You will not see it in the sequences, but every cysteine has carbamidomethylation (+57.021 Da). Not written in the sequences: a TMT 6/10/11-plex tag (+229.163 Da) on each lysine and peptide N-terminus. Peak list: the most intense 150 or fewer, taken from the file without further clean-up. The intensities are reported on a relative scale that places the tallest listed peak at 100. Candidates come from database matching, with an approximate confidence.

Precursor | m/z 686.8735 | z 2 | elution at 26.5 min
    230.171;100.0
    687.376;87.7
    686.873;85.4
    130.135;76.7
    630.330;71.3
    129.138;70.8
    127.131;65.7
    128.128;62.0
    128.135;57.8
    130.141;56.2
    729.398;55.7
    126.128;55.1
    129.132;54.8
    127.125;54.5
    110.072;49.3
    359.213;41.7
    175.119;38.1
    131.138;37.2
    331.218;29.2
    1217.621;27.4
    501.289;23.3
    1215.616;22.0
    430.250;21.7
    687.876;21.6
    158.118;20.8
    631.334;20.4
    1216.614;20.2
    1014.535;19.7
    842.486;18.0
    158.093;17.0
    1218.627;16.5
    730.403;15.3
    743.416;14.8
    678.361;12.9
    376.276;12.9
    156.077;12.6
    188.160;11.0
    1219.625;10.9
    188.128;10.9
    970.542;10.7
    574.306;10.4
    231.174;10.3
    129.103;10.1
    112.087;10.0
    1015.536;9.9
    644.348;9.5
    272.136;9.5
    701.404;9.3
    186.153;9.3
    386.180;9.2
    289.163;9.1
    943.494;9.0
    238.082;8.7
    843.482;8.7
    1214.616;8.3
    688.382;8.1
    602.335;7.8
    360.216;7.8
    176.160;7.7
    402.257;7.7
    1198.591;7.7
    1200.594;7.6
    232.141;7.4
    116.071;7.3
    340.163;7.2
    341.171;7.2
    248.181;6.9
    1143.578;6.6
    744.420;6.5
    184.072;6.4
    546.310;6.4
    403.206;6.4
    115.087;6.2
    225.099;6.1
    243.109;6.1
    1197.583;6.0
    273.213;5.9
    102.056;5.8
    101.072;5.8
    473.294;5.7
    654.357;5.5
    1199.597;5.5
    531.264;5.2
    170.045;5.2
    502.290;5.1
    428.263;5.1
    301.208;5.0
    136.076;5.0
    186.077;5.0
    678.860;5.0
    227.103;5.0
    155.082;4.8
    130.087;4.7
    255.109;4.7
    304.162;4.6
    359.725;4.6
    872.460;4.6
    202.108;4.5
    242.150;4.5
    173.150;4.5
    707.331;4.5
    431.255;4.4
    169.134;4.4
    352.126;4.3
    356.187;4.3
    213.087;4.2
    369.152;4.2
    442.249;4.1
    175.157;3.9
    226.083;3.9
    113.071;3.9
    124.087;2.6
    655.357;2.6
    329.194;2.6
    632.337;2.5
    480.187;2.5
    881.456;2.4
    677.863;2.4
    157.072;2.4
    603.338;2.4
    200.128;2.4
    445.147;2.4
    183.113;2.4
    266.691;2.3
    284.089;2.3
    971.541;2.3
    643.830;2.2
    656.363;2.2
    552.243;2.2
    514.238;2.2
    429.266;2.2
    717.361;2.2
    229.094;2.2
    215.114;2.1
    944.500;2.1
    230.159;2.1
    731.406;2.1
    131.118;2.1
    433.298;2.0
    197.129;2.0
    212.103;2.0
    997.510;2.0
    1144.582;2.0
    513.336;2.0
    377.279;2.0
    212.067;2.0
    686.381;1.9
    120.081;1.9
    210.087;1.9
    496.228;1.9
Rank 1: EAAEVLQNNR 99%
PTMs: only the fixed ones
Precursor mass error: +1.1 ppm
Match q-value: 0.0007
Protein: NEDD8-conjugating enzyme Ubc12 (Ube2m, P61082)
Residues: 148-157
Protein's organism: Mus musculus
Order not fixed by the main ion series: none
Interpreted peaks: 175.12 y1 +R | 289.16 y2 +N | 403.21 y3 +N | 531.26 y4 +Q | 644.35 y5 +L | 743.42 y6 +V | 872.46 y7 +E | 943.49 y8 +A | 1014.54 y9 +A | 359.21 b1 +E | 430.25 b2 +A | 501.29 b3 +A | 630.33 b4 +E | 729.40 b5 +V | 842.49 b6 +L | 970.54 b7 +Q | 158.09 y1-NH3 | 272.14 y2-NH3 | 386.18 y3-NH3 | 514.24 y4-NH3 | 997.51 y9-NH3 | 331.22 a1 | 402.26 a2 | 473.29 a3 | 602.34 a4 | 701.40 a5 | 677.86 prec-H2O++ | 678.36 prec-NH3++ | 686.87 prec++ | 215.11 internal QN-CO | 229.09 internal NN | 242.15 internal LQ | 243.11 internal QN | 101.07 immonium Q | 102.06 immonium E | 112.09 immonium R-NH3 | 230.17 intact tag | 126.13 tag reporter | 127.13 tag reporter | 127.13 tag reporter | 128.13 tag reporter | 128.14 tag reporter | 129.13 tag reporter | 129.14 tag reporter | 130.14 tag reporter | 130.14 tag reporter | 131.14 tag reporter | 231.17 intact tag isotope | 360.22 b1 isotope | 431.26 b2 isotope | 502.29 b3 isotope | 603.34 a4 isotope | 631.33 b4 isotope | 632.34 b4 2nd isotope | 678.86 prec-NH3++ isotope | 687.38 prec++ isotope | 687.88 prec++ 2nd isotope | 688.38 prec++ 3rd isotope | 730.40 b5 isotope | 731.41 b5 2nd isotope | 744.42 y6 isotope | 843.48 b6 isotope | 944.50 y8 isotope | 971.54 b7 isotope | 1015.54 y9 isotope

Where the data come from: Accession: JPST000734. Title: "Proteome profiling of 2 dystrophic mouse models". Sample origin: Mus musculus. Proteome profiling of tibialis anterior muscle from wild-type C57BL/6 mice and two dystrophin-deficient Duchenne muscular dystrophy models (mdx and mdx52) at three ages, with three mice per group. Each age was analysed as one TMT10 set containing all three genotypes, then fractionated by peptide isoelectric focusing. Sample conditions: strain: C57BL/6 background; material: tibialis anterior muscle; health: mixed: healthy and Duchenne muscular dystrophy models; time: 80 weeks of age; multiplexed genotypes: wild type, mdx, mdx52 (3 mice each); fraction: IEF fraction 43. The digestion used trypsin. The fragmentation method was HCD, and the measurements were made on Q Exactive.